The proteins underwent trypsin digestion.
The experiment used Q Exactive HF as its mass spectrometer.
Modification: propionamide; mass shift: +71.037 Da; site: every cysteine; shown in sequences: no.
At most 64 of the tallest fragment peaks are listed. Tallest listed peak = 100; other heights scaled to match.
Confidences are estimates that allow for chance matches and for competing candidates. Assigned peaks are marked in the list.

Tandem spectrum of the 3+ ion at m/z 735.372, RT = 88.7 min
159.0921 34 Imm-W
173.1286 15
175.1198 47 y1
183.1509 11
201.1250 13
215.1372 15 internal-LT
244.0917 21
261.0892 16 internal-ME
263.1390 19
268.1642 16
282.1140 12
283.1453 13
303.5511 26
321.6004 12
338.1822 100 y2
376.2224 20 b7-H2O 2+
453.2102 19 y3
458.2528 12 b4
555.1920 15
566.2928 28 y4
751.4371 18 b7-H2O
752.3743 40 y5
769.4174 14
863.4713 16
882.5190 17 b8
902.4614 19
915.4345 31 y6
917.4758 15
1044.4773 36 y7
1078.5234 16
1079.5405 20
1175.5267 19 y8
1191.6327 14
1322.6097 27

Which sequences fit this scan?
DKLTPITIFMEYWLDYR (0.99)

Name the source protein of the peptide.
Integrin alpha-V (ITGAV, P80746), residues 580 to 596; number of other genes with the same peptide: 1.

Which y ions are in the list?
y1, y2, y3, y4, y5, y6, y7 and y8.